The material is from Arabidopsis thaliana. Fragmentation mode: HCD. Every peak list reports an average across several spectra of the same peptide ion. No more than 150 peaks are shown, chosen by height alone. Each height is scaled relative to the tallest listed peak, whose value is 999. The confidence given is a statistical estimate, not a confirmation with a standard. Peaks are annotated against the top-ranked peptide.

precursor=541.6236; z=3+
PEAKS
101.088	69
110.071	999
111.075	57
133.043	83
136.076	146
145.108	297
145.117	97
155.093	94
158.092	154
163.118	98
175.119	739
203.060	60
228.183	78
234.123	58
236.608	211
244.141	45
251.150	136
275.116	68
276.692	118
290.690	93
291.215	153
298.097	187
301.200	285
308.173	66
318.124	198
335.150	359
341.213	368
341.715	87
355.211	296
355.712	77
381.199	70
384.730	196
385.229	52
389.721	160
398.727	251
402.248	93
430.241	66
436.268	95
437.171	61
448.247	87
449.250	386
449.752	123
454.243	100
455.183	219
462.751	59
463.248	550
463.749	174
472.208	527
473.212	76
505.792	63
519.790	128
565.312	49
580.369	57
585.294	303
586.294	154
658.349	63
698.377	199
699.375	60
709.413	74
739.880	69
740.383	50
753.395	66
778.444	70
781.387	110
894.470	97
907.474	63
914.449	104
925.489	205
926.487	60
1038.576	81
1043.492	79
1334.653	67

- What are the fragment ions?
  110.071 -> H immonium | 111.075 -> H immonium isotope | 133.043 -> C(cam) immonium | 136.076 -> Y immonium | 145.108 -> cleaved tag | 158.092 -> y1-NH3 | 175.119 -> y1 | 236.608 -> y3 2+ | 251.150 -> internal IH | 290.690 -> b2 2+ | 298.097 -> internal HC[Carbamidomethyl] | 308.173 -> b1 | 318.124 -> y2-NH3 | 335.150 -> y2 | 355.211 -> b3 2+ | 355.712 -> b3 2+ isotope | 389.721 -> b4-H2O 2+ | 398.727 -> b4 2+ | 402.248 -> internal K[iTRAQ4plex]E | 454.243 -> b5-H2O 2+ | 455.183 -> y3-NH3 | 463.248 -> b5 2+ | 463.749 -> b5 2+ isotope | 472.208 -> y3 | 473.212 -> y3 isotope | 519.790 -> b6 2+ | 580.369 -> b2 | 585.294 -> y4 | 586.294 -> y4 isotope | 658.349 -> y9 2+ | 698.377 -> y5 | 699.375 -> y5 isotope | 709.413 -> b3 | 907.474 -> b5-H2O | 914.449 -> y7 | 925.489 -> b5 | 926.487 -> b5 isotope | 1038.576 -> b6 | 1043.492 -> y8

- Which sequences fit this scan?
  [iTRAQ4plex]-YK[iTRAQ4plex]ESELIHC[Carbamidomethyl]R
Chance of being right: 99%

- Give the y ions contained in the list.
  y1, y2, y3, y4, y5, y7, y8 and y9.

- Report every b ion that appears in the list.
  b1, b2, b3, b4, b5 and b6.

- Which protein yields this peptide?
  Chlorophyll a-b binding protein 6, chloroplastic (LHCA1, Q01667), residues 83 to 92.

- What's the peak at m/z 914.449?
  m/z 914.449 represents y7, namely the last 7 residues (SELIHCR), charge 1+.